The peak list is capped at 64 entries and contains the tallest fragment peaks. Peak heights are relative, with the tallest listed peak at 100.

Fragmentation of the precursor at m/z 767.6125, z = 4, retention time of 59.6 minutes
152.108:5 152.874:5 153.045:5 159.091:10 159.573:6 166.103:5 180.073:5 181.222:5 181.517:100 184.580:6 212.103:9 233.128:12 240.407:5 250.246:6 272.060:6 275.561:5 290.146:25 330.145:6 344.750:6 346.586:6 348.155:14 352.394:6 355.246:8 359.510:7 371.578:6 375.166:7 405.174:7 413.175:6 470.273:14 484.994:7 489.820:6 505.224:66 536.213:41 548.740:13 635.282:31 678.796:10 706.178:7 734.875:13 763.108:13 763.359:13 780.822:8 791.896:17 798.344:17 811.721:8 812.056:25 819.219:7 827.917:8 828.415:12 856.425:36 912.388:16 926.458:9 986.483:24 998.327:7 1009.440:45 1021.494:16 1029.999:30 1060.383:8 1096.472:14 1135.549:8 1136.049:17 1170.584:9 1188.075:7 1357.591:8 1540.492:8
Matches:
- VVRDPETEKDLWWGPYSPNYVMDDR: 0.99
Modifications: none; Chemical formula: C138H199N35O43S; Monoisotopic mass: 3066.4182 Da; Precursor error: +0.9 ppm; Share of listed intensity explained: 62%; Bonds covered: 14 of 24; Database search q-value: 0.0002; Observed mass: 3066.421 Da; Residues whose order the peaks leave open: V1-R3, P5-E8, K9-W12, P15-Y16, D24-R25
Matched peaks: 159.091: imm. W; 212.103: internal PN; 290.146: y2; 330.145: internal PYS-18; 348.155: internal PYS; 355.246: b3; 375.166: internal PNY; 405.174: y3; 470.273: b4; 505.224: y8(2+); 536.213: y4; 548.740: y9(2+); 635.282: y5; 678.796: y11(2+); 734.875: b12(2+); 763.108: prec-18(4+); 763.359: prec-17(4+); 798.344: y6; 811.721: b20(3+); 827.917: b13(2+); 828.415: b13(2+) M+1; 856.425: b14(2+); 912.388: y7; 926.458: b8; 986.483: b16(2+); 1009.440: y8; 1021.494: b17-17(2+); 1029.999: b17(2+); 1096.472: y9; 1135.549: b19(2+); 1136.049: b19(2+) M+1

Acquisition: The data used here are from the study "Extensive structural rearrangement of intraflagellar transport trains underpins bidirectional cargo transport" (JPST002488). Derived from Chlamydomonas reinhardtii. Recorded for this sample: strain: CC-4422 (dhc1b-3, mt+); genotype: dhc1b-3 temperature-sensitive dynein-2 heavy chain mutant; material: cilia; treatment: 34 °C for 10 hours, in situ DSSO cross-linking; medium: Tris-acetate-phosphate (TAP); extract: DSSO cross-linked peptides, size exclusion chromatography fraction; fraction: SEC C4. Protein cleavage by trypsin. The experiment used Orbitrap Eclipse as its mass spectrometer.